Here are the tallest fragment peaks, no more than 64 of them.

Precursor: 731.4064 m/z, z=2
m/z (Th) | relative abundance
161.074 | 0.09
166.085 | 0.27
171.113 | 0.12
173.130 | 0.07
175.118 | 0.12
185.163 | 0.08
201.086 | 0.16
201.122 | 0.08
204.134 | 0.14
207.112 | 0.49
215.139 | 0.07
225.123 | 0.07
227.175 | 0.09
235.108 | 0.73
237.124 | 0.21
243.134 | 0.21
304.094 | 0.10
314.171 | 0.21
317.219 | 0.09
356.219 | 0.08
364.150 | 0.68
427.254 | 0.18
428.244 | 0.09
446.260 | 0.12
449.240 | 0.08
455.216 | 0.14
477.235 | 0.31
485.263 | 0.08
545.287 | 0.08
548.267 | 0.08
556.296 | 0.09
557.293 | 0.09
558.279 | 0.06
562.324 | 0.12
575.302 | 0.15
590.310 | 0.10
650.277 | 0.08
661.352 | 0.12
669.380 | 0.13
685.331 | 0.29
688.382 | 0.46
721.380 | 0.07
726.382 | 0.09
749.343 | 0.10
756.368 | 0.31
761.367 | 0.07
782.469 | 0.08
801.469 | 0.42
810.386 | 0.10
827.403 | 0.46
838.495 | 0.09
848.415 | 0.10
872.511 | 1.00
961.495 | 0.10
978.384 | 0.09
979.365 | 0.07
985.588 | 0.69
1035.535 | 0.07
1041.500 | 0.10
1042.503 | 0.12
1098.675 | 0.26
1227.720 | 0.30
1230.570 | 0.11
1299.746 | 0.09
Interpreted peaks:
y2 +GK: 204.134
y3 +L: 317.219
y4 +E: 446.260
y5 +E: 575.302
y6 +I: 688.382
y7 +I: 801.469
y8 +A: 872.511
y9 +L: 985.588
y10 +L: 1098.675
y11 +E: 1227.720
b2 +YA: 235.108
b3 +E: 364.150
b4 +L: 477.235
b5 +L: 590.310
b6 +A: 661.352
y4-H2O: 428.244
y5-H2O: 557.293
y5-NH3: 558.279
a2: 207.112
a4: 449.240
a5: 562.324
internal LG: 171.113
internal AE: 201.086
internal EL-CO: 215.139
internal EL-H2O: 225.123
internal LL: 227.175
internal EL: 243.134
internal AEL: 314.171
internal ELL: 356.219
internal AELL: 427.254
internal IIEE: 485.263
Possible identities: {"YAELLAIIEELGK": "90%"}
Formula: C68H112N14O21; Mass error: -9.8 ppm; Matched intensity: 65%; Bond coverage: 10 of 12; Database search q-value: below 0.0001; Observed mass: 1460.798 Da
Probable second peptide in the scan: AGYTEQVVIGMDVAASEFFR, charge 3, m/z 730.68; its peaks: y1 175.118, b6 650.277, y5 685.331, b7 749.343, y6 756.368, y7 827.403, b8 848.415, b9 961.495, y9 1041.500

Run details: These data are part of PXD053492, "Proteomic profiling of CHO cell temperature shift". The material is from Cricetulus griseus. The sample: strain: CHO-K1 (monoclonal antibody producing); material: cells; medium: SFM-II; treatment: temperature shift to 31 °C. Peptides were generated by digestion with trypsin. Fragmentation: HCD; instrument: Orbitrap Eclipse.